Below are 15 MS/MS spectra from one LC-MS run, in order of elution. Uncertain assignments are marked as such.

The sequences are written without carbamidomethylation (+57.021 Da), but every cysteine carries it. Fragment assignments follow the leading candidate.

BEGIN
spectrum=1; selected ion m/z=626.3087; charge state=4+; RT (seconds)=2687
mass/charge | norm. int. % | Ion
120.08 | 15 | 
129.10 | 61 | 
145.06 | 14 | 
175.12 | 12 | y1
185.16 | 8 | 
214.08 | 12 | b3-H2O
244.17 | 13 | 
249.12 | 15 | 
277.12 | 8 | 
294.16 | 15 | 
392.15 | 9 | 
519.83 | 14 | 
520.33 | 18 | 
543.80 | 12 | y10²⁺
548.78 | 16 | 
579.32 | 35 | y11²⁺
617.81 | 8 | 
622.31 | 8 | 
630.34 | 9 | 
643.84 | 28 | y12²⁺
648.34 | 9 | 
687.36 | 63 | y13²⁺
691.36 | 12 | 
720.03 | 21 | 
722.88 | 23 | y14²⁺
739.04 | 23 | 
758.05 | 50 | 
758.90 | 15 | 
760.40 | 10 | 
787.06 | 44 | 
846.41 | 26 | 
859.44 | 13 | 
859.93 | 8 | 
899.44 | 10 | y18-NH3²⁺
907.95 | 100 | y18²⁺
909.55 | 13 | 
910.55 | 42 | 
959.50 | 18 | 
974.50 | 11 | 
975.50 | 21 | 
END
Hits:
  SSGGSGAK(+56.03)PSDAASEAARPATSTLNR - 0.40

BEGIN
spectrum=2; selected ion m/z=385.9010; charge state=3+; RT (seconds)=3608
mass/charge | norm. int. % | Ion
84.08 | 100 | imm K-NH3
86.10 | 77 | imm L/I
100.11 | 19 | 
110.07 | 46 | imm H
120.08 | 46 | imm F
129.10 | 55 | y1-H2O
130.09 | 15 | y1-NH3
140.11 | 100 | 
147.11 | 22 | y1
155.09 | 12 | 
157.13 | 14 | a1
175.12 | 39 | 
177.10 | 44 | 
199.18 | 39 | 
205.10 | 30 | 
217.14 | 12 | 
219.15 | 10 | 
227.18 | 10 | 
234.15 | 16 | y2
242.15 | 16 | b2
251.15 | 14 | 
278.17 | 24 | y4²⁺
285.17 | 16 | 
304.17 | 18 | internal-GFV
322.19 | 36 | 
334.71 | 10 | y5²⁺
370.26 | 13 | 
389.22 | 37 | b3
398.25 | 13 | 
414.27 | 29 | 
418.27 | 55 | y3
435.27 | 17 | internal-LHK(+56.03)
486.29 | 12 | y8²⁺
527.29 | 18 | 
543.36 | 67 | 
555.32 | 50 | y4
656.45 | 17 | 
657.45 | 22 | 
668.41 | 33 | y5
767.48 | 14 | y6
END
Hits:
  K(+56.03)GFVLHK(+56.03)SK - 0.85
Molecular formula: C55H90N14O13 | Calculated monoisotopic mass: 1154.6812 Da | Precursor mass error: -0.0 ppm

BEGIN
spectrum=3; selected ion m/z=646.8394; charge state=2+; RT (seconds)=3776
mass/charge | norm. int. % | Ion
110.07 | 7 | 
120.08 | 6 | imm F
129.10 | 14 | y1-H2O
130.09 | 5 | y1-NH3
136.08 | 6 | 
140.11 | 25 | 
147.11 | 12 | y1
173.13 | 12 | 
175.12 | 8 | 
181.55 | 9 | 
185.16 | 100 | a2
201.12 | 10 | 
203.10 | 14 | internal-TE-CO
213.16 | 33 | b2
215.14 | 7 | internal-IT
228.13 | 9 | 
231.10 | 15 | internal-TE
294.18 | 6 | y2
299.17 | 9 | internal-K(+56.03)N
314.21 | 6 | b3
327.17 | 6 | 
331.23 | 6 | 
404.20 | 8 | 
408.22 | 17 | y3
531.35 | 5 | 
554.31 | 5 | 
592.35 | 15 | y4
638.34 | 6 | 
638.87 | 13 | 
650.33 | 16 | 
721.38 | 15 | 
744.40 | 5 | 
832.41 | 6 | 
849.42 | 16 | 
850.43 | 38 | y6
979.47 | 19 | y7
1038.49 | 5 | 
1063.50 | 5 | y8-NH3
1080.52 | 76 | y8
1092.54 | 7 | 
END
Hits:
  VITEEEK(+56.03)NFK - 0.90
Molecular formula: C58H93N13O20 | Calculated monoisotopic mass: 1291.6660 Da | Precursor mass error: -1.3 ppm

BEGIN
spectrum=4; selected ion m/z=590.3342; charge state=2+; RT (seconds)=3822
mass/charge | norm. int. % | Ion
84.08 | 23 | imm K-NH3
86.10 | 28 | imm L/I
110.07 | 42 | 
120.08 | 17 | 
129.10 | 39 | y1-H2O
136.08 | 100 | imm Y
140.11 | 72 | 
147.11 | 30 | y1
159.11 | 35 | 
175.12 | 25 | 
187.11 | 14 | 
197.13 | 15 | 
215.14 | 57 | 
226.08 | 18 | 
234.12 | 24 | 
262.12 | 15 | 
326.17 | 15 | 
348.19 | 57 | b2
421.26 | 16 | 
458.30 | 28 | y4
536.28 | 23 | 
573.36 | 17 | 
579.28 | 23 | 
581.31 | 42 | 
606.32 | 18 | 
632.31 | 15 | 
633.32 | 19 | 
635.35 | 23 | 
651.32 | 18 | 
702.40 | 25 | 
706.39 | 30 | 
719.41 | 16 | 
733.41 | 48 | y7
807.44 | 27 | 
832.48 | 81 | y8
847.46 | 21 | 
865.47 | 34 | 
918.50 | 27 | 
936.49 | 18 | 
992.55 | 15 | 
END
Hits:
  YK(+56.03)VSTSPLTK - 0.90
Molecular formula: C54H90N12O17 | Calculated monoisotopic mass: 1178.6547 Da | Precursor mass error: -0.7 ppm

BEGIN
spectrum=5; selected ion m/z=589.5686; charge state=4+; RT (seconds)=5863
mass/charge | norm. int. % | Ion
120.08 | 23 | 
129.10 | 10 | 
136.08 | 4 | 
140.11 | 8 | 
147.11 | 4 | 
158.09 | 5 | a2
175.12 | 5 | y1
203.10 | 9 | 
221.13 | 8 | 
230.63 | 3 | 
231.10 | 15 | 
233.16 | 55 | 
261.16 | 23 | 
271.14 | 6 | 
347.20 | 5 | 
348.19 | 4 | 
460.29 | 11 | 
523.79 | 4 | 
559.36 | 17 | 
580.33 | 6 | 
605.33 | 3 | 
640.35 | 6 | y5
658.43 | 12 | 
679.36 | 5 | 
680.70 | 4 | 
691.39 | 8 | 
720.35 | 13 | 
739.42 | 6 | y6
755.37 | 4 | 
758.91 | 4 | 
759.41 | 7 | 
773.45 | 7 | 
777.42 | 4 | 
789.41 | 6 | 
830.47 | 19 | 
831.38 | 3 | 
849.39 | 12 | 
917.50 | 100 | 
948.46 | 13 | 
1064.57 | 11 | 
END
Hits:
  NALQQENHIIDGVK(+56.03)VQVHTR - 0.35

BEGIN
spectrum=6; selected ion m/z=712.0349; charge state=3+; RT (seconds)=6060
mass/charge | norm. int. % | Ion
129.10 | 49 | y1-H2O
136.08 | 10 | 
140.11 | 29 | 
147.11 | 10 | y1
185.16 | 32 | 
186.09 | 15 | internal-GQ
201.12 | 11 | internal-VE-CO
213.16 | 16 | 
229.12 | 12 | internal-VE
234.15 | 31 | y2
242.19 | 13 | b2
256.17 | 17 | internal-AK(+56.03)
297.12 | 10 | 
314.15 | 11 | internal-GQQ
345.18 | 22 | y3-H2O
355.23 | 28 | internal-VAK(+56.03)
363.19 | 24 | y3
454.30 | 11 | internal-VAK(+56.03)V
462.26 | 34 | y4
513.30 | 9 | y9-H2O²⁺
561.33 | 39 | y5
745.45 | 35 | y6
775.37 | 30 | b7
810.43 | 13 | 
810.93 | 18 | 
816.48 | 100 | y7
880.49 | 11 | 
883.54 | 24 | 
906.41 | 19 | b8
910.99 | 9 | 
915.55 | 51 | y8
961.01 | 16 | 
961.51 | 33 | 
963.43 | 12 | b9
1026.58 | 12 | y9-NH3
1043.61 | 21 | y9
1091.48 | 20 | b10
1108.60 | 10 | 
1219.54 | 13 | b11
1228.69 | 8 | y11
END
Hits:
  LKEGDTMMGQQVAK(+56.03)VVESK - 0.90
Molecular formula: C90H156N24O31S2 | Calculated monoisotopic mass: 2133.0810 Da | Precursor mass error: +0.9 ppm

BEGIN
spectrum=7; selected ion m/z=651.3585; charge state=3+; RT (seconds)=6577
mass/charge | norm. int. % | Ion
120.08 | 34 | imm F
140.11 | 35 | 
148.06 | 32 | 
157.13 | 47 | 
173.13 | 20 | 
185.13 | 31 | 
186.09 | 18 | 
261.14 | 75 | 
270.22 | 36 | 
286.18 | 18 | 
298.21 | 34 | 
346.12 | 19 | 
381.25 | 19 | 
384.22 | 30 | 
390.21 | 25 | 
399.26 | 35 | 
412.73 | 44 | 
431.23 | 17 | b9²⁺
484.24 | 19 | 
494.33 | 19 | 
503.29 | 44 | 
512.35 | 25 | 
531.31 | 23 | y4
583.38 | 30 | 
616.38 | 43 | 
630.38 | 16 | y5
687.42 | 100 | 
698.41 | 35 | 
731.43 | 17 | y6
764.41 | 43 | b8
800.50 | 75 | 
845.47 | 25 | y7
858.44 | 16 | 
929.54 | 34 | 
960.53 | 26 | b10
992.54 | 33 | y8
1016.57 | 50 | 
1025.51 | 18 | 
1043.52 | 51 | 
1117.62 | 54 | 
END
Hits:
  GGQTHLGLPVFNTVK(+56.03)EAK - 0.20
  GGQTHLGLPVFNTVKEAK(+56.03) - 0.15

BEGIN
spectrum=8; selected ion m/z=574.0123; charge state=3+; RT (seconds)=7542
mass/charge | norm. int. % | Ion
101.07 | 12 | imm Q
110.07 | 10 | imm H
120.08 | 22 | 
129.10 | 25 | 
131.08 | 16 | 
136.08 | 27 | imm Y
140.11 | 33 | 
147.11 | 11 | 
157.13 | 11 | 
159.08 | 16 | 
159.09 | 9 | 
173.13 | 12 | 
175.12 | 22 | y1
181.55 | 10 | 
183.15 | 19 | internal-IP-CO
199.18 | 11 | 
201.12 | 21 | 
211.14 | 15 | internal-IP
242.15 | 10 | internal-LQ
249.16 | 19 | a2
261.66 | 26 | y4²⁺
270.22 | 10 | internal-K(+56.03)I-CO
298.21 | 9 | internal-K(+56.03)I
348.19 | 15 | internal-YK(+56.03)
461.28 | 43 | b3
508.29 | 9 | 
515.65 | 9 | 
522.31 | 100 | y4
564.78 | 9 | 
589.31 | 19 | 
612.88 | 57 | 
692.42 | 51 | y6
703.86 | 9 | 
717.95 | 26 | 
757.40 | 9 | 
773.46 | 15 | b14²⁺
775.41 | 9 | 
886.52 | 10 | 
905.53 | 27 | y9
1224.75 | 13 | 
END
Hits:
  LYK(+56.03)ILQGGVGIPHIR - 0.40

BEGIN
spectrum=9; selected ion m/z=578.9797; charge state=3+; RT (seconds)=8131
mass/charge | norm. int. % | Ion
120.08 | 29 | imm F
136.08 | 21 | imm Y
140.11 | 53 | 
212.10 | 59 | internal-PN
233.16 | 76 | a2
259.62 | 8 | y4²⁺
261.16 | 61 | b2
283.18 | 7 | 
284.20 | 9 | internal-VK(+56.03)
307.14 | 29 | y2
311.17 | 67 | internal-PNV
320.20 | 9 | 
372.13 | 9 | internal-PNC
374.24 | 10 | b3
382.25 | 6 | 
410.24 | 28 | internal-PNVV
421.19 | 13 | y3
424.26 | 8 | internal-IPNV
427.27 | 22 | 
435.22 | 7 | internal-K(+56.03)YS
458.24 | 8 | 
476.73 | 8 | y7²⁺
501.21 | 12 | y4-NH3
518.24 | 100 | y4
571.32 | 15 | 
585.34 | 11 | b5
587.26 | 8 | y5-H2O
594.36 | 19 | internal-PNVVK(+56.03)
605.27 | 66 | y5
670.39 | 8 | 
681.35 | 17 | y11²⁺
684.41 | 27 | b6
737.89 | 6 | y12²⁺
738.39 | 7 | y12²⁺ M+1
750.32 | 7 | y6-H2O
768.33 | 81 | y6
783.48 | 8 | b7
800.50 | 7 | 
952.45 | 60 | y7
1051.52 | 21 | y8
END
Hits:
  FIIPNVVK(+56.03)YSPNCK - 0.90
Molecular formula: C81H127N19O21S | Calculated monoisotopic mass: 1733.9175 Da | Precursor mass error: -0.1 ppm

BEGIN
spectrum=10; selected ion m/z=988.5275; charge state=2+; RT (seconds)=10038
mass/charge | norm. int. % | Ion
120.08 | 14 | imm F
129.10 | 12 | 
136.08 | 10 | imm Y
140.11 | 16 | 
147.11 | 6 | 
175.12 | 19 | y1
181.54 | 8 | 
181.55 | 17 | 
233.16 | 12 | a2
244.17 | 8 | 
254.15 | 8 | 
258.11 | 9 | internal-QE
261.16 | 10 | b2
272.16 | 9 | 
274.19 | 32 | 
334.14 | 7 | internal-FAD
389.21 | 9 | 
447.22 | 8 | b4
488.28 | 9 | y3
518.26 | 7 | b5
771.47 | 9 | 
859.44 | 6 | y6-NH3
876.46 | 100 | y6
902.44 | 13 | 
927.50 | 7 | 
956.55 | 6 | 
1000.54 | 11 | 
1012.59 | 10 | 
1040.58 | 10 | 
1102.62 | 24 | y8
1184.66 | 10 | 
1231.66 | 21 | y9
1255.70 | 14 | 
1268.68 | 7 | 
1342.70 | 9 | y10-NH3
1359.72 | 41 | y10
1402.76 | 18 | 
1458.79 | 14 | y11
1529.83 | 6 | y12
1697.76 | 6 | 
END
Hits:
  LFADAVQELLPQYK(+56.03)ER - 0.90
Molecular formula: C91H142N22O27 | Calculated monoisotopic mass: 1975.0415 Da | Precursor mass error: -0.5 ppm

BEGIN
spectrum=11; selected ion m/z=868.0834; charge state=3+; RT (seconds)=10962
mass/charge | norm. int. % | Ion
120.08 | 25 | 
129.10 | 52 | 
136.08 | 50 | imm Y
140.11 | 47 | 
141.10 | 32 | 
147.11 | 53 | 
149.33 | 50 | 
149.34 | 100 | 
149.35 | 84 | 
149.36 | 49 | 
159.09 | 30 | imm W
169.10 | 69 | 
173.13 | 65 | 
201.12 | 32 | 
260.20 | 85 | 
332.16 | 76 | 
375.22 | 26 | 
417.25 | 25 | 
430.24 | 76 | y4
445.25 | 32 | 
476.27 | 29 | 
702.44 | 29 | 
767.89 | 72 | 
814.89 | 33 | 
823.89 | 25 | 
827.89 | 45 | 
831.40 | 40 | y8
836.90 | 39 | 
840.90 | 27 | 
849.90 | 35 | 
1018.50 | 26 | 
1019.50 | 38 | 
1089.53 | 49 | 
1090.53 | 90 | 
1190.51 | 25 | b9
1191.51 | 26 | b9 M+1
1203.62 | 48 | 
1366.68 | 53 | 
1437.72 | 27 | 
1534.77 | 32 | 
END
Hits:
  ADWLSHYWMPK(+56.03)WINATDPSAR with an M+1 precursor - 0.40

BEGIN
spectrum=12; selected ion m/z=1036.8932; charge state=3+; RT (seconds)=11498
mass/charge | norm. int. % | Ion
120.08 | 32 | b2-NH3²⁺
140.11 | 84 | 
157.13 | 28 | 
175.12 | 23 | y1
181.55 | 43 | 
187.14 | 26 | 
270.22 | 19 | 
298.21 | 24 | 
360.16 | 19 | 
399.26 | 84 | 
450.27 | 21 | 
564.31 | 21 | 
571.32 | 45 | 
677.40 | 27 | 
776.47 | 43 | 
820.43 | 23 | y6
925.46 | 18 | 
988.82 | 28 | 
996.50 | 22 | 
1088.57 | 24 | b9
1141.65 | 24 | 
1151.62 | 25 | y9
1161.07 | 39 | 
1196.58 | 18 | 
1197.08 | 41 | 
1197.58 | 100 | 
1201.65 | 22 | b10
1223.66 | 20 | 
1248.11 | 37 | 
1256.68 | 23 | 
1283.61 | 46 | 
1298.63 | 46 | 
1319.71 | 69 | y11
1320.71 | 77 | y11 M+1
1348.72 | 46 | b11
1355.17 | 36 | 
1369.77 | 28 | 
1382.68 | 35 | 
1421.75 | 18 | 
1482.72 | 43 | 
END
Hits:
  VRELFVQSEIFPLETPAFAIK(+56.03)EQGFR with an M+1 precursor - 0.40

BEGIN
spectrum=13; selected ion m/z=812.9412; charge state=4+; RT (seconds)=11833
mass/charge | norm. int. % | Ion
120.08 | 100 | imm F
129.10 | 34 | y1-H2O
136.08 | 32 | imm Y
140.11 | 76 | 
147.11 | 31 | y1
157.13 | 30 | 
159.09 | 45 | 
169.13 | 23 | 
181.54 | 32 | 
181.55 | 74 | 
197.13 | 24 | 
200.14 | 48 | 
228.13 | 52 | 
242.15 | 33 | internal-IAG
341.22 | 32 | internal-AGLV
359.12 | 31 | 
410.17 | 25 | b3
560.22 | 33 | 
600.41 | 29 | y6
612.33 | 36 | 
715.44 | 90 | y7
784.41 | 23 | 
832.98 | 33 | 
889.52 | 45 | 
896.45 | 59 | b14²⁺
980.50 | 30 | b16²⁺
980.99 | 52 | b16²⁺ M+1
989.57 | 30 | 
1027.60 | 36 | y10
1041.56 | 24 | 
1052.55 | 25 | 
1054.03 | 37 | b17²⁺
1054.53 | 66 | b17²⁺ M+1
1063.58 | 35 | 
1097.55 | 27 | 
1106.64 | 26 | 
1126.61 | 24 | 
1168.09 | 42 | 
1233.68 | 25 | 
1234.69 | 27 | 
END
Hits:
  FDFLCQYHKPASK(+56.03)IPAFLNVVDIAGLVK with an M+2 precursor - 0.25
  FDFLCQYHK(+56.03)PASKIPAFLNVVDIAGLVK with an M+2 precursor - 0.15

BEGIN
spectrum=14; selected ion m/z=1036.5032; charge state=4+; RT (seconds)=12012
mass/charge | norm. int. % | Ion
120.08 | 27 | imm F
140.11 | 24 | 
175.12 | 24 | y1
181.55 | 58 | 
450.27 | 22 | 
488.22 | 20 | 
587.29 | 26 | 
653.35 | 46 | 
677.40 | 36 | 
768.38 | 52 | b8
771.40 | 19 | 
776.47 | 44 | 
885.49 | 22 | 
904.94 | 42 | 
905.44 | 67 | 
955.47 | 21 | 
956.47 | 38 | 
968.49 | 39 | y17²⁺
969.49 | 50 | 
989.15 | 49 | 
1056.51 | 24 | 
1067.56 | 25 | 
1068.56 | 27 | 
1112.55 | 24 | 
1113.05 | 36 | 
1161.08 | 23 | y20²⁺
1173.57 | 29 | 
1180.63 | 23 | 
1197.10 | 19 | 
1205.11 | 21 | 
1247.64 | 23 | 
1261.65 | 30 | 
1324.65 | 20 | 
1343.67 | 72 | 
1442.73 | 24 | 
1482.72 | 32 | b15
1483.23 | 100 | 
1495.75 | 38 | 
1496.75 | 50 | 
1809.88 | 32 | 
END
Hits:
  QGGSPVIEGVDDAKEMAHTRQACTLLGISESHQM(+15.99)GIFR with an M+1 precursor - 0.50
  QGGSPVIEGVDDAKEM(+15.99)AHTRQACTLLGISESHQMGIFR with an M+1 precursor - 0.05

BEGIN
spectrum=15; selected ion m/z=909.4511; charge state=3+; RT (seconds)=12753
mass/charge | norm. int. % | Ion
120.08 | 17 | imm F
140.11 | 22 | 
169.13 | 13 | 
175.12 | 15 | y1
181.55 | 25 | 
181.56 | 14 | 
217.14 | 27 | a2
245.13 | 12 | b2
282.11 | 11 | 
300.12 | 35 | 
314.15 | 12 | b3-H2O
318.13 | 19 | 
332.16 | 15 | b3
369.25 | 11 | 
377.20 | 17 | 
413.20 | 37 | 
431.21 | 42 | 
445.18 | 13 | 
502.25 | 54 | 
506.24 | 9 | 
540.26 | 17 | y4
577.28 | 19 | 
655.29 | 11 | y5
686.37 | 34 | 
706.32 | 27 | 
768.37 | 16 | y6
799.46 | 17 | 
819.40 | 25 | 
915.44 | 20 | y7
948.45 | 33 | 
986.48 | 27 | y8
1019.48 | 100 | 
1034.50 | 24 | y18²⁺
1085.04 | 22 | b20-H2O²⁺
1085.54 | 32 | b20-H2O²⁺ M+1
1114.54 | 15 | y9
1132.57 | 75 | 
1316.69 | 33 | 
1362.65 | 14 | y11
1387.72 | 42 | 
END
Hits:
  IMSLVDPN(+0.98)HSGLVTFQAFIDFMSR - 0.80

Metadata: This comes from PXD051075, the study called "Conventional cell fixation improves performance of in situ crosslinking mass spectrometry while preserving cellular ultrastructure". Species in the dataset: Escherichia coli and Homo sapiens. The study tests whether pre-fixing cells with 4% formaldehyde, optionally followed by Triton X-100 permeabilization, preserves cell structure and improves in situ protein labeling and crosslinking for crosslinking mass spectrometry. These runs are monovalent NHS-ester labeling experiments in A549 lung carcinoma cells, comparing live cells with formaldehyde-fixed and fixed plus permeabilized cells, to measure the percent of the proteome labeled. Live, formaldehyde-fixed or fixed+permeabilized A549 cells labeled with 1 mM NHS ester for 30 min, Tris-quenched, formaldehyde reversed by boiling, SP3 cleanup, trypsin digest, C18 ZipTip; nanoLC C18 50 cm, Orbitrap Eclipse DDA stepped HCD. Experimental condition: strain: A549; material: cells; treatment: no fixation; dose: 1 mM labeling reagent; time: 30 min labeling; medium: Ham's F-12K with 10% FBS. Digestion protease: trypsin. Spectra were recorded on Orbitrap Eclipse using HCD fragmentation.